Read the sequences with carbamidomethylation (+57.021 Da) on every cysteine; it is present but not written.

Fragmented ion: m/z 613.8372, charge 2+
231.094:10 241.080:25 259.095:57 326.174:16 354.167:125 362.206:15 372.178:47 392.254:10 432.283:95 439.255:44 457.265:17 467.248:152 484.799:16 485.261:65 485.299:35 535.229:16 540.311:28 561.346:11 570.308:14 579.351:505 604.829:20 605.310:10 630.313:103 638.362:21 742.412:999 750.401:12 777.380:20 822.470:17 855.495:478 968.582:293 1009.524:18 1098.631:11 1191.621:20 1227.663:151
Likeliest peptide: EELLYFK(hib)AK
Match confidence: strong
Modified residues: hydroxyisobutyrylation on K7
Molecular formula: C59H91N11O17
Calculated monoisotopic mass: 1225.6594 Da
Precursor error: +0.3 ppm
Explained intensity: 89%
Backbone bonds with an ion: 6 of 8
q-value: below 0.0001
Precursor neutral mass: 1225.660 Da
Order not fixed by the main ion series: A8-K9
Assignments: 231.094 -> a2, 241.080 -> b2-18, 259.095 -> b2, 354.167 -> b3-18, 362.206 -> int FK(hib), 372.178 -> b3, 432.283 -> y3, 457.265 -> a4, 467.248 -> b4-18, 484.799 -> y7(2+), 485.261 -> b4, 540.311 -> y8-18(2+), 579.351 -> y4, 604.829 -> p-18(2+), 630.313 -> b5-18, 742.412 -> y5, 777.380 -> b6-18, 855.495 -> y6, 968.582 -> y7, 1009.524 -> b7

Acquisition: In terms of species, the sample is from Mus musculus. The digest was prepared with trypsin. Instrument: timsTOF Pro. The software merged each recognised isotope cluster into one peak at charge 1.